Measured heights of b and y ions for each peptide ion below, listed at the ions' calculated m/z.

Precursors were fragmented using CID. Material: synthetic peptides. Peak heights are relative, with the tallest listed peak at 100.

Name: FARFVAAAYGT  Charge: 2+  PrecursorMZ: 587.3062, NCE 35
177.087:3 "y2"
219.113:2 "b2"
311.179:2 "b5²⁺"
340.150:14 "y3"
346.698:5 "b6²⁺"
375.214:4 "b3"
411.187:11 "y4"
417.735:7 "b8²⁺"
478.253:12 "y9²⁺"
482.225:9 "y5"
499.266:36 "b9²⁺"
513.772:30 "y10²⁺"
522.282:5 "b4"
527.777:100 "b10²⁺"
553.262:11 "y6"
621.351:12 "b5"
652.330:3 "y7"
692.388:13 "b6"
763.425:38 "b7"
799.398:3 "y8"
834.462:68 "b8"
955.500:5 "y9"
997.525:31 "b9"
1054.547:10 "b10"

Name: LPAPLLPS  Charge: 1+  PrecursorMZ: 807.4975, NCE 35
316.187:1 "y3"
379.234:8 "b4"
492.318:29 "b5"
526.324:19 "y5"
597.361:4 "y6"
605.402:100 "b6"
694.413:2 "y7"
702.455:6 "b7"

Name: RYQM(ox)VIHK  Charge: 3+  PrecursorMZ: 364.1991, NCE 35
147.113:26 "y1"
224.619:26 "b3²⁺"
248.666:11 "y4²⁺"
284.172:37 "y2"
298.136:79 "b4²⁺"
320.172:42 "b2"
322.183:26 "y5²⁺"
347.671:5 "b5²⁺"
397.256:100 "y3"
448.230:74 "b3"
467.744:11 "y7²⁺"
472.742:68 "b7²⁺"
496.324:58 "y4"
595.266:32 "b4"
643.360:16 "y5"
694.334:11 "b5"
807.418:11 "b6"

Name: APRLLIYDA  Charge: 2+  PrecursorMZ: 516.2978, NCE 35
205.082:11 "y2"
325.198:2 "b3"
332.729:2 "b6²⁺"
368.145:22 "y3"
414.261:8 "b7²⁺"
432.253:2 "y7²⁺"
438.282:4 "b4"
471.774:100 "b8²⁺"
481.229:20 "y4"
551.366:15 "b5"
594.313:7 "y5"
664.450:63 "b6"
707.397:3 "y6"
827.514:33 "b7"
942.541:2 "b8"

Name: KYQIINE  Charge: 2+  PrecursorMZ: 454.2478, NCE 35
148.060:9 "y1"
262.103:69 "y2"
292.166:4 "b2"
323.700:3 "b5²⁺"
375.187:18 "y3"
380.721:15 "b6²⁺"
420.224:28 "b3"
488.271:26 "y4"
533.308:27 "b4"
616.330:4 "y5"
646.392:100 "b5"
760.435:28 "b6"

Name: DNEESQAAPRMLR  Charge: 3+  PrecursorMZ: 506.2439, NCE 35
175.119:2 "y1"
230.077:15 "b2"
336.702:24 "y5²⁺"
359.120:9 "b3"
372.221:27 "y6²⁺"
407.739:22 "y7²⁺"
471.769:20 "y8²⁺"
488.162:18 "b4"
515.285:55 "y9²⁺"
575.194:1 "b5"
579.806:81 "y10²⁺"
644.327:100 "y11²⁺"
672.397:1 "y5"
701.349:1 "y12²⁺"
703.253:2 "b6"
774.290:5 "b7"
845.327:1 "b8"

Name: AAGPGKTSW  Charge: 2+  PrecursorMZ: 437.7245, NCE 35
143.081:4 "b2"
200.103:5 "b3"
205.097:6 "y1"
292.129:2 "y2"
338.177:16 "y6²⁺"
366.687:100 "y7²⁺"
393.177:1 "y3"
402.206:5 "y8²⁺"
482.272:3 "b6"
578.293:2 "y5"
583.320:2 "b7"
670.352:10 "b8"
675.346:11 "y6"
732.367:22 "y7"

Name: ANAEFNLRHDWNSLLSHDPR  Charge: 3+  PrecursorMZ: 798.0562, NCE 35
272.172:14 "y2"
724.374:1 "y6"
891.440:2 "b15²⁺"
1060.999:100 "b18²⁺"

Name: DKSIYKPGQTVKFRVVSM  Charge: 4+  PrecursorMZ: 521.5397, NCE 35
237.090:3 "y2"
244.129:3 "b2"
331.161:1 "b3"
368.205:1 "b6²⁺"
433.749:3 "y7²⁺"
435.227:2 "y4"
444.245:4 "b4"
445.243:2 "b8²⁺"
449.254:1 "b12³⁺"
450.252:43 "y12³⁺"
483.284:4 "y8²⁺"
492.950:47 "y13³⁺"
498.277:5 "b13³⁺"
509.272:3 "b9²⁺"
547.304:5 "y14³⁺"
559.796:2 "b10²⁺"
583.333:3 "b15³⁺"
584.999:10 "y15³⁺"
591.328:3 "y5"
597.837:1 "y10²⁺"
607.309:13 "b5"
609.330:3 "b11²⁺"
614.010:100 "y16³⁺"
616.356:10 "b16³⁺"
626.348:5 "y11²⁺"
656.708:2 "y17³⁺"
673.377:2 "b12²⁺"
674.874:92 "y12²⁺"
735.404:5 "b6"
738.397:8 "y6"
820.453:6 "y14²⁺"
866.492:4 "y7"

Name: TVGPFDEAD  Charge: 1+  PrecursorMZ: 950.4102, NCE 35
502.266:3 "b5"
617.293:16 "b6"
693.273:20 "y6"
746.336:13 "b7"
750.294:100 "y7"
817.373:17 "b8"
849.362:2 "y8"

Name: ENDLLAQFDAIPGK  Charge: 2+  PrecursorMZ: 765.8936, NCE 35
301.187:82 "y3"
359.120:2 "b3"
414.271:9 "y4"
472.204:3 "b4"
473.753:1 "y9²⁺"
485.308:3 "y5"
585.288:8 "b5"
586.837:1 "y11²⁺"
600.335:7 "y6"
644.351:2 "y12²⁺"
656.325:7 "b6"
701.372:2 "y13²⁺"
747.404:15 "y7"
784.384:4 "b7"
875.462:9 "y8"
931.452:4 "b8"
946.499:24 "y9"
1046.479:3 "b9"
1059.583:8 "y10"
1117.516:9 "b10"
1230.600:100 "b11"
1287.694:2 "y12"
1384.674:2 "b13"

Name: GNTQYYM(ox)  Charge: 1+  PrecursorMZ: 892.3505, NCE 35
273.119:2 "b3"
329.117:18 "y2"
401.178:1 "b4"
492.180:63 "y3"
564.241:68 "b5"
620.238:16 "y4"
721.286:42 "y5"
727.305:100 "b6"
835.329:2 "y6"

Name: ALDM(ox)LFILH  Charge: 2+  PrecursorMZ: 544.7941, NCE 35
156.077:4 "y1"
185.128:11 "b2"
269.161:13 "y2"
300.155:9 "b3"
382.245:64 "y3"
395.220:4 "y6²⁺"
447.191:15 "b4"
452.733:76 "y7²⁺"
509.276:33 "y8²⁺"
529.313:65 "y4"
560.275:21 "b5"
642.397:29 "y5"
707.343:46 "b6"
789.433:19 "y6"
820.427:14 "b7"
904.460:100 "y7"
933.511:8 "b8"

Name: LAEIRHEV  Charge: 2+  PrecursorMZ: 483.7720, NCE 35
185.128:19 "b2"
247.129:4 "y2"
270.648:1 "y4²⁺"
292.182:2 "b5²⁺"
314.171:14 "b3"
327.190:6 "y5²⁺"
360.711:11 "b6²⁺"
384.188:10 "y3"
391.711:44 "y6²⁺"
425.233:100 "b7²⁺"
427.255:67 "b4"
540.289:21 "y4"
583.356:11 "b5"
653.373:33 "y5"
720.415:32 "b6"
782.416:47 "y6"
849.458:4 "b7"
853.453:11 "y7"